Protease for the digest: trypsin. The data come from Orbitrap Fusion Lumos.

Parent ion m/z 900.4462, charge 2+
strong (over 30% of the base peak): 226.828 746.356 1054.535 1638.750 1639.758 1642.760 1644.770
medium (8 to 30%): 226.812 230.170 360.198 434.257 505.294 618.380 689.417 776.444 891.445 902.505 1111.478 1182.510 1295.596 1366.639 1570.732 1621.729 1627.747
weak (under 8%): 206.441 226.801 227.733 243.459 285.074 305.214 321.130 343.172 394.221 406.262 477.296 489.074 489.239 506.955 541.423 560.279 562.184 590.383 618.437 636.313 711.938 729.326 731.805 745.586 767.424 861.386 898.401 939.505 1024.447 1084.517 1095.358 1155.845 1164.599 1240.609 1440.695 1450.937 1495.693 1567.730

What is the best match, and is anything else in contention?
* (+304.21)-EAIASYDWAENAR - 99%

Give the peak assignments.
360.198 (y_3 +NAR), 489.239 (y_4 +E), 560.279 (y_5 +A), 746.356 (y_6 +W), 861.386 (y_7 +D), 1024.447 (y_8 +Y), 1111.478 (y_9 +S), 1182.510 (y_10 +A), 1295.596 (y_11 +I), 1366.639 (y_12 +A), 434.257 (b_1 +(+304.21)-E), 505.294 (b_2 +A), 618.380 (b_3 +I), 689.417 (b_4 +A), 776.444 (b_5 +S), 939.505 (b_6 +Y), 1054.535 (b_7 +D), 1240.609 (b_8 +W), 1440.695 (b_10 +AE), 343.172 (y_3-NH3), 729.326 (y_6-NH3), 406.262 (a_1), 477.296 (a_2), 590.383 (a_3), 891.445 (precursor-H2O++), 305.214 (cleaved tag)

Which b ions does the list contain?
b1, b2, b3, b4, b5, b6, b7, b8 and b10.

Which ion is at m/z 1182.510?
m/z 1182.510 corresponds to y_10, i.e. the last 10 residues (ASYDWAENAR), charge 1+.

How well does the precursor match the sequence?
Computed m/z 900.4478, giving -1.8 ppm error.

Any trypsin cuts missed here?
It has none.